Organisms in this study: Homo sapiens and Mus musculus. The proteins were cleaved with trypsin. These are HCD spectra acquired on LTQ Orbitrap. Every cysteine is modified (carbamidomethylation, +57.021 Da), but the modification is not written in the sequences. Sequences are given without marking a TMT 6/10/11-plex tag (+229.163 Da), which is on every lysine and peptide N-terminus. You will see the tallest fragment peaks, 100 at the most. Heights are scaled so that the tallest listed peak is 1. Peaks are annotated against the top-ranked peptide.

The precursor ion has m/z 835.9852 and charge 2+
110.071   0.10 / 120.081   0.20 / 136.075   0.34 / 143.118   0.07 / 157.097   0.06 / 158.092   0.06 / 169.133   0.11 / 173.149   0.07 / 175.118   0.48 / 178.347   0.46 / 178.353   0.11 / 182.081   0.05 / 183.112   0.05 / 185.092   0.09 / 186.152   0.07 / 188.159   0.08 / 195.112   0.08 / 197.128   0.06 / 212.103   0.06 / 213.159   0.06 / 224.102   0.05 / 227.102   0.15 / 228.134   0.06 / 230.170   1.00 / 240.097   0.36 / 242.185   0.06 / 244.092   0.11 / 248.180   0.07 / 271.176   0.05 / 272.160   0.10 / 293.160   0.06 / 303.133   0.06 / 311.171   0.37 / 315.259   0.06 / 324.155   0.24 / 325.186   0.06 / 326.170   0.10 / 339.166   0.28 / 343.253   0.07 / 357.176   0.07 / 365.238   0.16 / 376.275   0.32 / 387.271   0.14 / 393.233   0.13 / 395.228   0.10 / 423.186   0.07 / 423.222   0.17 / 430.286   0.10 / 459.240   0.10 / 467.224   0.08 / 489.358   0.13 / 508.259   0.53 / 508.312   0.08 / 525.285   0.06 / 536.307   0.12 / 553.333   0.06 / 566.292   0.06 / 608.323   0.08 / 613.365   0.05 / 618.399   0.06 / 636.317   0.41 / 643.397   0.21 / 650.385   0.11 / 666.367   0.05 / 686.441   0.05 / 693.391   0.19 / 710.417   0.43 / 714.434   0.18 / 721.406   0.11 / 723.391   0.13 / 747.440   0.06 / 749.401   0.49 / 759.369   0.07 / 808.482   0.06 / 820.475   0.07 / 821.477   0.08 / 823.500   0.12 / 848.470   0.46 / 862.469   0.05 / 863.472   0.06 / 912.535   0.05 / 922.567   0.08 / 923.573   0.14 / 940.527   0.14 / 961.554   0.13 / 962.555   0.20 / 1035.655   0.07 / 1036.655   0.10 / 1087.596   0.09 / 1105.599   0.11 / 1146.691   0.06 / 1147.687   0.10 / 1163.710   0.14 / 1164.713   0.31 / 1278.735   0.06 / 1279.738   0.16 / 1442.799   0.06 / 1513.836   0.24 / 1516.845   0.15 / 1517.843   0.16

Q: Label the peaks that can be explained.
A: 175.118 is y1, 387.271 is y3, 613.365 is y5, 710.417 is y6, 823.500 is y7, 922.567 is y8, 1035.655 is y9, 1163.710 is y10, 1278.735 is y11, 393.233 is b1, 508.259 is b2, 636.317 is b3, 749.401 is b4, 848.470 is b5, 961.554 is b6, 158.092 is y1-NH3, 271.176 is y2-NH3, 693.391 is y6-NH3, 1146.691 is y10-NH3, 365.238 is a1, 608.323 is a3, 721.406 is a4, 820.475 is a5, 324.155 is int(PPE), 326.170 is int(PEV), 357.176 is int(DQL), 423.222 is int(PPEV), 536.307 is int(PPEVL), 136.075 is immonium Y, 230.170 is intact tag

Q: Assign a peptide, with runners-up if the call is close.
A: YDQLVIPPEVLR (confidence 99%)

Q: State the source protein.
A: Rho GTPase-activating protein 8 (ARHGAP8, P85298, Homo sapiens), residues 182 to 193.

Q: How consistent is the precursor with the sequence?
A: The theoretical m/z is 835.9876, which gives an error of -2.8 ppm.